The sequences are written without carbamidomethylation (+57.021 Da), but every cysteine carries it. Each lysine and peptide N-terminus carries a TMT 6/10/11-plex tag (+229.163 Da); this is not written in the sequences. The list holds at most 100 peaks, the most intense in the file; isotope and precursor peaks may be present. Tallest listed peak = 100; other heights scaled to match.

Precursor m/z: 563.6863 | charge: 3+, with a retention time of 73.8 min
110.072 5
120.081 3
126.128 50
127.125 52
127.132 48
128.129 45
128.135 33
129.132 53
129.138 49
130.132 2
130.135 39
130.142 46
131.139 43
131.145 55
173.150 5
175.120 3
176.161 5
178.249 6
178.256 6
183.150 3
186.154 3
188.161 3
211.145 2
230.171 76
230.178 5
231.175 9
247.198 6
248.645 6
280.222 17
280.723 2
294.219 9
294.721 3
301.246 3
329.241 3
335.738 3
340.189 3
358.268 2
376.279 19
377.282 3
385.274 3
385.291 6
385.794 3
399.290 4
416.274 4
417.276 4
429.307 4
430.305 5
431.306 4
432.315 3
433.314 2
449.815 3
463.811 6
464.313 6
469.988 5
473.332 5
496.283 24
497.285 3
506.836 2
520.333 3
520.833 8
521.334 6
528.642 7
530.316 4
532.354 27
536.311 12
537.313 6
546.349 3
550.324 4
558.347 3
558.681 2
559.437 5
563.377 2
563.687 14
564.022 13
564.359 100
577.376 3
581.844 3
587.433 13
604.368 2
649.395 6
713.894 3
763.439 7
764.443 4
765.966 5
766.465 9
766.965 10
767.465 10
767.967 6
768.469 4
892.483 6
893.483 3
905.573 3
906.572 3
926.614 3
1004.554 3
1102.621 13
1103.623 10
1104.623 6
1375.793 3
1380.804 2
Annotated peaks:
376.279: y1
536.311: y2
649.395: y3
763.439: y4
892.483: y5
1102.621: y7
587.433: b1
294.219: b1^2
399.290: b3^2
926.614: b4
463.811: b4^2
520.833: b5^2
577.376: b6^2
358.268: y1-H2O
559.437: a1
563.687: prec^3
340.189: PLE internal
230.171: tag ion
126.128: tag reporter
127.125: tag reporter
127.132: tag reporter
128.129: tag reporter
128.135: tag reporter
129.132: tag reporter
129.138: tag reporter
130.132: tag reporter
130.135: tag reporter
130.142: tag reporter
131.139: tag reporter
131.145: tag reporter
231.175: tag ion+i
294.721: b1^2+i
377.282: y1+i
464.313: b4^2+i
521.334: b5^2+i
537.313: y2+i
564.022: prec^3+i
764.443: y4+i
893.483: y5+i
1103.623: y7+i
1104.623: y7+2i
ID: KPLENLCK, 99%
Elemental formula: C67[13C]12H136N15[15N]3O19S; Bonds covered: 6 of 7; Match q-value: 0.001; Protein match: AzlC family protein (Dhaf_3541, B8FQ98); Protein positions: 238-245; Order not fixed by the main ion series: P2-L3

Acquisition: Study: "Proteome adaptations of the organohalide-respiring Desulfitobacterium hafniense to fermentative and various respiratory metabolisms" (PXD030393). The analysed material came from Desulfitobacterium hafniense DCB-2. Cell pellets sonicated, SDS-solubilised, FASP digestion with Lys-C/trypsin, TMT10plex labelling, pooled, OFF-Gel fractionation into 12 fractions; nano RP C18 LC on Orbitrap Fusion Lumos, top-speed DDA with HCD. Recorded for this sample: strain: DCB-2; material: cells; extract: OFF-Gel peptide fraction; fraction: 11. Proteins were digested with trypsin. The peptide ions were fragmented by HCD; the mass spectrometer was Orbitrap Fusion Lumos.